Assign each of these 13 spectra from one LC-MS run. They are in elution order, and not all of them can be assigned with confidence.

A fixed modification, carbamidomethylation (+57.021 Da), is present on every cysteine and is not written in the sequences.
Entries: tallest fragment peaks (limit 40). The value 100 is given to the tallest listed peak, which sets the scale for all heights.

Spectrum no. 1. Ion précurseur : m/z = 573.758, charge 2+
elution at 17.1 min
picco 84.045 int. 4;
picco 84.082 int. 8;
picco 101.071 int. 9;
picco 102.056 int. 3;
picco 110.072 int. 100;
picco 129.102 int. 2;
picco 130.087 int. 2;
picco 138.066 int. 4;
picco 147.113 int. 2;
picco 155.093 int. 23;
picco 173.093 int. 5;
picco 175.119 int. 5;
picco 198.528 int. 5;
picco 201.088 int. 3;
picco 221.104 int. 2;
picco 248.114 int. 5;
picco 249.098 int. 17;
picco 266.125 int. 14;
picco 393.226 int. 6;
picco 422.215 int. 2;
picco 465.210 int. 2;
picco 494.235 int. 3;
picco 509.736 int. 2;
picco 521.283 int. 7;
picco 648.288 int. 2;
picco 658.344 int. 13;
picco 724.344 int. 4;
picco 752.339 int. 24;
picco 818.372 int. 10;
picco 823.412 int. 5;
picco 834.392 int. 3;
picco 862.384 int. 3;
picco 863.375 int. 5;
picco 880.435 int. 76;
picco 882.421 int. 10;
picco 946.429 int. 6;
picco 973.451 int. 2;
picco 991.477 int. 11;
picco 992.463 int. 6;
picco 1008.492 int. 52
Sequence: AEQCHQFAR
Confidence in the match: 99%
Assigned peaks:
84.05 → immonium E-H2O
101.07 → immonium Q
102.06 → immonium E
110.07 → immonium H
173.09 → a2
175.12 → y1
201.09 → b2
393.23 → y3
465.21 → y7-NH3²⁺
521.28 → y4
658.34 → y5
818.37 → y6
946.43 → y7

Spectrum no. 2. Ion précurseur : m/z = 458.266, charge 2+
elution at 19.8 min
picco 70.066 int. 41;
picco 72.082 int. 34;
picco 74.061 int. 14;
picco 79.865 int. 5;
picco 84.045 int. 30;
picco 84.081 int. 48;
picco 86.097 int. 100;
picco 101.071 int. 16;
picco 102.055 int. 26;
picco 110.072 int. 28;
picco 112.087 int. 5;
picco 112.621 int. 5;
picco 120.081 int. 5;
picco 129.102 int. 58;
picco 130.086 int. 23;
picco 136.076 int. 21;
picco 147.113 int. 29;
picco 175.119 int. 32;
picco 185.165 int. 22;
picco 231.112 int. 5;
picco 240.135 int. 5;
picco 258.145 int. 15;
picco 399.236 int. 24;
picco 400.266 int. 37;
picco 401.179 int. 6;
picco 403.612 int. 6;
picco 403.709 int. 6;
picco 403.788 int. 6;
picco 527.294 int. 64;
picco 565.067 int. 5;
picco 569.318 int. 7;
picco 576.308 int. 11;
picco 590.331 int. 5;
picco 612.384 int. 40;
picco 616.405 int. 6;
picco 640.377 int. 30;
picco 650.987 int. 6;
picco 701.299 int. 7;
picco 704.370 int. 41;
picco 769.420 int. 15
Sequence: RLEQIEK
Confidence in the match: 95%
Assigned peaks:
84.05 → immonium E-H2O
84.08 → immonium K-NH3
86.10 → immonium L/I
101.07 → immonium Q
102.06 → immonium E
112.09 → immonium R-NH3
129.10 → y1-H2O
130.09 → y1-NH3
147.11 → y1
258.15 → y2-H2O
399.24 → b3
527.29 → b4
612.38 → a5
640.38 → b5
769.42 → b6

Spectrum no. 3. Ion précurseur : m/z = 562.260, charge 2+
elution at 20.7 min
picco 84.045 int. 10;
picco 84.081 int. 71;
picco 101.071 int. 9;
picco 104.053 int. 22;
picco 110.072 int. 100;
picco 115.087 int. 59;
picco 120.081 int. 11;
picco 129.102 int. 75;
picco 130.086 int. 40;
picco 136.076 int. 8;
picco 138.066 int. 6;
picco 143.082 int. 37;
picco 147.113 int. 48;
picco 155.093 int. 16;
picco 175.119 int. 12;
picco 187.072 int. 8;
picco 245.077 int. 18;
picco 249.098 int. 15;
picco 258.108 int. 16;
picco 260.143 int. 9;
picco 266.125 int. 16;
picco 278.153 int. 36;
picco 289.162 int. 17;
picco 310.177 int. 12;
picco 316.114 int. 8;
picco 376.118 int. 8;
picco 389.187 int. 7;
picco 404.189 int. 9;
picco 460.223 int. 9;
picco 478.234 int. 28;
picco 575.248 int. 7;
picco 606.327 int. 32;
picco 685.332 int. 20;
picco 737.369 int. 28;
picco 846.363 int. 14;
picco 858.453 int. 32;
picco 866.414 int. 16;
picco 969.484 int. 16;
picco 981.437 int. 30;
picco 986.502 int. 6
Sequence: AADEMKAEMK
Confidence in the match: 99%
Assigned peaks:
84.05 → immonium E-H2O
84.08 → immonium K-NH3
104.05 → immonium M
115.09 → a2
129.10 → y1-H2O
130.09 → y1-NH3
143.08 → b2
147.11 → y1
187.07 → internal AD
245.08 → internal DE
258.11 → b3
260.14 → y2-H2O
278.15 → y2
316.11 → internal ADE
376.12 → internal DEM
389.19 → y3-H2O
460.22 → y4-H2O
478.23 → y4
606.33 → y5
737.37 → y6
846.36 → b8
866.41 → y7
981.44 → y8

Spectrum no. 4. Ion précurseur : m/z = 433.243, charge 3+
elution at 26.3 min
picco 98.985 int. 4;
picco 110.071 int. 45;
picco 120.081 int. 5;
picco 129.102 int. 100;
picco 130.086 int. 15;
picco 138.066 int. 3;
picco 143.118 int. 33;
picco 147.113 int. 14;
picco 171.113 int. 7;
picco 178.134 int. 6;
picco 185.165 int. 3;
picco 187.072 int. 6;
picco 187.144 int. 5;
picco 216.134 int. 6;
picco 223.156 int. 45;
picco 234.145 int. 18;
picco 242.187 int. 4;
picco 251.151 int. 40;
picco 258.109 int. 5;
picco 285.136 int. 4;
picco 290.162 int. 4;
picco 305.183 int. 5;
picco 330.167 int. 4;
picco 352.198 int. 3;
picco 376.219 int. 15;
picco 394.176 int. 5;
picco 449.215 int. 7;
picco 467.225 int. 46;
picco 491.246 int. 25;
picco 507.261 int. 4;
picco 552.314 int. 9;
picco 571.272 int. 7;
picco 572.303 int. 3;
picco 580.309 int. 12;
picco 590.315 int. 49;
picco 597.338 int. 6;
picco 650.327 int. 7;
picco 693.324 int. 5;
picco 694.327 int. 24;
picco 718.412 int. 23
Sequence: HITDIKVDAASK
Confidence in the match: 99%
Assigned peaks:
110.07 → immonium H
129.10 → y1-H2O
130.09 → y1-NH3
147.11 → y1
187.07 → internal DA
216.13 → y2-H2O
223.16 → a2
234.15 → y2
242.19 → internal IK
251.15 → b2
258.11 → internal DAA
305.18 → y3
330.17 → internal ITD
352.20 → b3
376.22 → y4
449.22 → b4-H2O
467.23 → b4
491.25 → y5
552.31 → a5
572.30 → y6-H2O
580.31 → b5
590.32 → y6
718.41 → y7

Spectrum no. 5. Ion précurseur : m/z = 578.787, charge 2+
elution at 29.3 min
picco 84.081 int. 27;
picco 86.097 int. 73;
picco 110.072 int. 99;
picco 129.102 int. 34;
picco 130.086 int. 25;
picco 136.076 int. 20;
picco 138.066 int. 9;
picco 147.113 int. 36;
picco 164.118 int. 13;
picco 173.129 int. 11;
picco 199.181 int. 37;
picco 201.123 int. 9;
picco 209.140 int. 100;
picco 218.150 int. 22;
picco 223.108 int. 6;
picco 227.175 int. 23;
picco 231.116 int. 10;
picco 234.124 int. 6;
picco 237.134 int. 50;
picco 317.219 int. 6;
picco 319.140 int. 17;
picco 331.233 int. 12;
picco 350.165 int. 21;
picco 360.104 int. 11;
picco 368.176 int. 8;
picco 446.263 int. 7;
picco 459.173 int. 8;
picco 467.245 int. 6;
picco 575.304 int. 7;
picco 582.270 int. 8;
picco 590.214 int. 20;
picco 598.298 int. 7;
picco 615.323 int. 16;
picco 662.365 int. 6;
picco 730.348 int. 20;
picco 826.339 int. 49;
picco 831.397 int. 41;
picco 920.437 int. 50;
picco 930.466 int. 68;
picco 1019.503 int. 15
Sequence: HVMVDEDIAK
Confidence in the match: 99%
Assigned peaks:
84.08 → immonium K-NH3
86.10 → immonium L/I
110.07 → immonium H
129.10 → y1-H2O
130.09 → y1-NH3
147.11 → y1
201.12 → y2-NH3
209.14 → a2
218.15 → y2
231.12 → internal VM
237.13 → b2
331.23 → y3
350.17 → b3-H2O
360.10 → internal DED
368.18 → b3
446.26 → y4
459.17 → internal VDED
467.25 → b4
575.30 → y5
582.27 → b5
826.34 → b7
920.44 → y8
1019.50 → y9

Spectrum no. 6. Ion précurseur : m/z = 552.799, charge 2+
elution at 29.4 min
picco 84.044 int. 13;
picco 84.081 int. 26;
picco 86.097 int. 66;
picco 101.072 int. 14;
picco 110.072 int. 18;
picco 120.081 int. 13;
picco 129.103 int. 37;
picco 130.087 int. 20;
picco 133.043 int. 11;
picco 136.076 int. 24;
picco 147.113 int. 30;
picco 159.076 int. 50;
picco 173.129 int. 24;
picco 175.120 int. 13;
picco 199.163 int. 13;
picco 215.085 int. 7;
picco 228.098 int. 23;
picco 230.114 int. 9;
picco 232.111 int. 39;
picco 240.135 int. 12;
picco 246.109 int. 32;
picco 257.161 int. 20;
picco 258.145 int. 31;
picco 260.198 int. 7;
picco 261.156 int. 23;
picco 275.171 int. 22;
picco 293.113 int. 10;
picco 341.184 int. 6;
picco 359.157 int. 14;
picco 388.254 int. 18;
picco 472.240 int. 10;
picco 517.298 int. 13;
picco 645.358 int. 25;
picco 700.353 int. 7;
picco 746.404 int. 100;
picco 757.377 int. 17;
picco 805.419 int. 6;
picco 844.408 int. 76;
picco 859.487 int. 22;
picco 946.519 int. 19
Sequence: TGSLTQEIQK
Confidence in the match: 99%
Assigned peaks:
84.04 → immonium E-H2O
84.08 → immonium K-NH3
86.10 → immonium L/I
101.07 → immonium Q
129.10 → y1-H2O
130.09 → y1-NH3
147.11 → y1
159.08 → b2
228.10 → b3-H2O
230.11 → internal TQ
246.11 → b3
257.16 → y2-H2O
258.15 → y2-NH3
275.17 → y2
341.18 → b4-H2O
359.16 → internal TQE
388.25 → y3
472.24 → internal LTQE
517.30 → y4
645.36 → y5
746.40 → y6
859.49 → y7
946.52 → y8

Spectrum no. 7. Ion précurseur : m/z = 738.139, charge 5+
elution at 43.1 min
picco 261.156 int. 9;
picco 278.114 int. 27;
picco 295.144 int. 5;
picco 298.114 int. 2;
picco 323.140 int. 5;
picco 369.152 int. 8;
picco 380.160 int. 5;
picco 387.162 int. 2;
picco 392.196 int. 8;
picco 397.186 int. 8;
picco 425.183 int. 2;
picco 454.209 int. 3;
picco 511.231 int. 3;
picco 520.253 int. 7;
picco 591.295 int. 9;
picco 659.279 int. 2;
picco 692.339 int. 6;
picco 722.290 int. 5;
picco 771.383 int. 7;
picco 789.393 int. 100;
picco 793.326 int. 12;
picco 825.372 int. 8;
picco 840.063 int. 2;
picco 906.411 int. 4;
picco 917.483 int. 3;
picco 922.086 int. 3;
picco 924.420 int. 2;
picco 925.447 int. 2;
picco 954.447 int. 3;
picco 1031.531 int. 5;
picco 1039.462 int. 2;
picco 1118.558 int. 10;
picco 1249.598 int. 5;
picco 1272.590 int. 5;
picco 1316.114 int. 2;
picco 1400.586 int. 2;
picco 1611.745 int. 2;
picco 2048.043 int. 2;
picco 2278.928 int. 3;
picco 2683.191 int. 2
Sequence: GYGFGGGSGALNMDTGTHVGNKETEMSNKPTAGAMGGK
Confidence in the match: 90%
Assigned peaks:
261.16 → y3
278.11 → b3
392.20 → y4
397.19 → a4
425.18 → b4
520.25 → y6
591.30 → y7
692.34 → y8
722.29 → b9-H2O
771.38 → y9-H2O
789.39 → y9
793.33 → b10-H2O
840.06 → y25³⁺
906.41 → b11-H2O
917.48 → y10
924.42 → b11
954.45 → y19²⁺
1031.53 → y11
1118.56 → y12
1249.60 → y13
1316.11 → y26-H2O²⁺

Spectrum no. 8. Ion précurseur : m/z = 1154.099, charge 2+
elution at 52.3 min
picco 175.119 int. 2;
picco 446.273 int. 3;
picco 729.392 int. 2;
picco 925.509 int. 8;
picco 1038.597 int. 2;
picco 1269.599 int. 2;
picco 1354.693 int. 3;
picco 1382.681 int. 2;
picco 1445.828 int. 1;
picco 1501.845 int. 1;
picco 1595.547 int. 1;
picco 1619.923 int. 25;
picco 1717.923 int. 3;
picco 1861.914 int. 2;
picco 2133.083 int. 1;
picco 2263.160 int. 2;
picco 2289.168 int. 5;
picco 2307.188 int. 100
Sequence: GQQCVDTGGPIRIPVGPETLGR
Confidence in the match: 90%
Assigned peaks:
175.12 → y1
446.27 → y4
729.39 → y7
925.51 → y9
1038.60 → y10
1269.60 → b12
1354.69 → a13
1382.68 → b13
1501.85 → y15-NH3
1619.92 → y16
1717.92 → y17-NH3
1861.91 → b18
2133.08 → b21
2307.19 → parent

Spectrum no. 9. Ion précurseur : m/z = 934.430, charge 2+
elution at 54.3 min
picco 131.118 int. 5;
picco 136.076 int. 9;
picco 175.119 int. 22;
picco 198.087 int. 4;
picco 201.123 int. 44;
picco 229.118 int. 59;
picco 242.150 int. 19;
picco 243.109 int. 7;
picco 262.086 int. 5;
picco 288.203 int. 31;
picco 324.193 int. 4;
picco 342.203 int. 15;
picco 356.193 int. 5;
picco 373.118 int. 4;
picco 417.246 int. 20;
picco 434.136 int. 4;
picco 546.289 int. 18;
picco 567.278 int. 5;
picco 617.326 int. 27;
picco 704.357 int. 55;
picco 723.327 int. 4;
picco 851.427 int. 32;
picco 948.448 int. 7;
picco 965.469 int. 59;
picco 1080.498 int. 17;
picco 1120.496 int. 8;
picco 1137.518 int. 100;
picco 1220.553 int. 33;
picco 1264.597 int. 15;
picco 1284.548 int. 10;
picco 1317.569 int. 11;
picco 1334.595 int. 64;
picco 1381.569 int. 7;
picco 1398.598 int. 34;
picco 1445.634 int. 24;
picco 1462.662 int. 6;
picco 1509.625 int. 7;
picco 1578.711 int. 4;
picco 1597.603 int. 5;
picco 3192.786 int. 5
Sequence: DLLQNM(+15.99)GDNFSAEEIR
Confidence in the match: 99%
Assigned peaks:
175.12 → y1
201.12 → a2
229.12 → b2
242.15 → internal LQ
243.11 → internal QN
262.09 → internal NM(+15.99)
288.20 → y2
324.19 → b3-H2O
342.20 → b3
356.19 → internal LQN
417.25 → y3
434.14 → internal NM(+15.99)GD
546.29 → y4
567.28 → b5-NH3
617.33 → y5
704.36 → y6
851.43 → y7
948.45 → y8-NH3
965.47 → y8
1080.50 → y9
1120.50 → y10-NH3
1137.52 → y10
1220.55 → y11-CH4SO
1284.55 → y11
1334.60 → y12-CH4SO
1381.57 → y12-NH3
1398.60 → y12
1462.66 → y13-CH4SO
1509.63 → y13-NH3

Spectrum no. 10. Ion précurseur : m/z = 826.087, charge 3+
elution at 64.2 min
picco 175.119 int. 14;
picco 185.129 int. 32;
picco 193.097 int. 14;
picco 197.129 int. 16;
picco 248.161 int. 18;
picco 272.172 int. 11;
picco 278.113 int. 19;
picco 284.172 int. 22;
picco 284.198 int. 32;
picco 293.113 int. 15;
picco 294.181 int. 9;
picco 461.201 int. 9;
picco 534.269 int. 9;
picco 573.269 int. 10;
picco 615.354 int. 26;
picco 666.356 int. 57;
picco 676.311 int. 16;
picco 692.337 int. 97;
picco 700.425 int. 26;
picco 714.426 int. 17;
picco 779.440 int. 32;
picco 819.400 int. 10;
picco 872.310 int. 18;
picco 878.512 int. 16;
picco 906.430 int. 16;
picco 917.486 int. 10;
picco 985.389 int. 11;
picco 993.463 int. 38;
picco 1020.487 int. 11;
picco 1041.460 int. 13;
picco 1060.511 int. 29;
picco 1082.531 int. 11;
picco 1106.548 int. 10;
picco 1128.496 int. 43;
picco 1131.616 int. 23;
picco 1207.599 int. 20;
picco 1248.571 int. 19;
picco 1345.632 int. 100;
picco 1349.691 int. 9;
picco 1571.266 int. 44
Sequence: IKYDFLHITPPMCCPEILTK
Confidence in the match: 90%
Assigned peaks:
248.16 → y2
700.43 → y6
917.49 → b7
993.46 → b16-NH3²⁺
1020.49 → y8
1106.55 → b18-NH3²⁺
1131.62 → b9
1248.57 → y10
1345.63 → y11
Further peaks fit a co-eluting peptide: LAVVYESVPCGNESLKPVPAVTLVLPVADHK, charge 4, m/z 826.20; its peaks: b2 185.13, y2 284.17, b3 284.20, y6 666.36, y7 779.44, y8 878.51

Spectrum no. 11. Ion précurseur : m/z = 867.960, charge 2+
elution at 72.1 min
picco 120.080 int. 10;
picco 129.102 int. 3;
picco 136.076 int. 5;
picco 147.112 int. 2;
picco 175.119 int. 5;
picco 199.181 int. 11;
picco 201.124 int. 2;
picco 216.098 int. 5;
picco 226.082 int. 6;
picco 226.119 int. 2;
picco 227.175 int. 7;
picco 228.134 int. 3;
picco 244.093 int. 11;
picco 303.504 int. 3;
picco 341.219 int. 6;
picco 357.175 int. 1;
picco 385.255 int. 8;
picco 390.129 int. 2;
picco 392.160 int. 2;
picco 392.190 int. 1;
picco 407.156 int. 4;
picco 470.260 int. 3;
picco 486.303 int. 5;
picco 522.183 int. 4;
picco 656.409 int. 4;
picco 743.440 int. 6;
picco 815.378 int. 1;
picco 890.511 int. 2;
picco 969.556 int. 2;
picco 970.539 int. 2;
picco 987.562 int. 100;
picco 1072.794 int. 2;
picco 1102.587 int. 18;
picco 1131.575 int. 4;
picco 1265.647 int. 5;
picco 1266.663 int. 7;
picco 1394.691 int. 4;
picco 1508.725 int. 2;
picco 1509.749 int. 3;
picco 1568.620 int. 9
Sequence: LLNEYDPFSGLTPLR
Confidence in the match: 99%
Assigned peaks:
120.08 → immonium F
136.08 → immonium Y
175.12 → y1
199.18 → a2
216.10 → internal NE-CO
226.08 → internal NE-H2O
227.18 → b2
228.13 → internal LN
244.09 → internal NE
341.22 → b3
357.18 → internal LNE
385.26 → y3
407.16 → internal NEY
470.26 → b4
486.30 → y4
522.18 → internal NEYD
656.41 → y6
743.44 → y7
890.51 → y8
969.56 → y9-H2O
970.54 → y9-NH3
987.56 → y9
1102.59 → y10
1265.65 → y11
1394.69 → y12
1508.73 → y13

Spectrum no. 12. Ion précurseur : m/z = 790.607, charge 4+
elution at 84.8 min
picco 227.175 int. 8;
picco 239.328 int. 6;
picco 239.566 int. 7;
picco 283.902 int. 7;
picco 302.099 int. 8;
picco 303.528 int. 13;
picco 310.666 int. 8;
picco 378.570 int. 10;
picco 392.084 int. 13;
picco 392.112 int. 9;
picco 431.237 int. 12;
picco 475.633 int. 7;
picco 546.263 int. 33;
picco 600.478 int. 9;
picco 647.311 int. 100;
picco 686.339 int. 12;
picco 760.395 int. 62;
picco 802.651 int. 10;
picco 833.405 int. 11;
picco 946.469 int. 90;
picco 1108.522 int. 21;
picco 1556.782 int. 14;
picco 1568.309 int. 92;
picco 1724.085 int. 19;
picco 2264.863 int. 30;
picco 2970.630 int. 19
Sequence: LIESQDFFQLMADCDDADVWLTDQQR
Confidence in the match: 90%
Assigned peaks:
227.18 → b2
302.10 → internal DDA
431.24 → y3
546.26 → y4
647.31 → y5
686.34 → b6
760.40 → y6
833.41 → b7
946.47 → y7
1108.52 → b9

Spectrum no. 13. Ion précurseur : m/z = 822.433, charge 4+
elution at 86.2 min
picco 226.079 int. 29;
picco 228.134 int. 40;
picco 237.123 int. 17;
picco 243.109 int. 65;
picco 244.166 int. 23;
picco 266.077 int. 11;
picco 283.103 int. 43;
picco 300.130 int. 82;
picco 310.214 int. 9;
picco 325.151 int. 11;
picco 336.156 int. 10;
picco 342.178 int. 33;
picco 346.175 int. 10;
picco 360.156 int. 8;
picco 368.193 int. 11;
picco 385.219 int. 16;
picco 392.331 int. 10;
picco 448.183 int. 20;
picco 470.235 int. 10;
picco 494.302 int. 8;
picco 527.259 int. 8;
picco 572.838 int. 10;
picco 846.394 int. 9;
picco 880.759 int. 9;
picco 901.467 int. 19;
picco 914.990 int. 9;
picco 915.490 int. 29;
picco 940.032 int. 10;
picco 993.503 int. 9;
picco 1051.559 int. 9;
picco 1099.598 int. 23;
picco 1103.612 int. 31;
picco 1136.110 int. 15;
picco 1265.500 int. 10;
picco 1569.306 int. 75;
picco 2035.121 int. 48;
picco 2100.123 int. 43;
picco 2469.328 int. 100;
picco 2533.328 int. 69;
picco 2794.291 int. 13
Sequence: GQNLNQVTYAVSALAKSLYNRM(+15.99)FGWLVAR
Confidence in the match: 60%
Alternative assignments: anything else 40%
Assigned peaks:
283.10 → b3-NH3
300.13 → b3
336.16 → internal TYA
342.18 → internal NLN
470.24 → internal QNLN
527.26 → b5
1099.60 → y19²⁺
2035.12 → y18-CH4SO
2469.33 → y22-CH4SO
2533.33 → y22

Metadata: The origin of the sample is Schistosoma mansoni. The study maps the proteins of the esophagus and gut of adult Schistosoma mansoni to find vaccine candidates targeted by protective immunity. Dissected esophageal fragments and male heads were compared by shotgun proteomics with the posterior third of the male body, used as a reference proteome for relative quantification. The sample: material: esophageal fragment; time: adult, 45 days after mouse infection. The protease used was trypsin.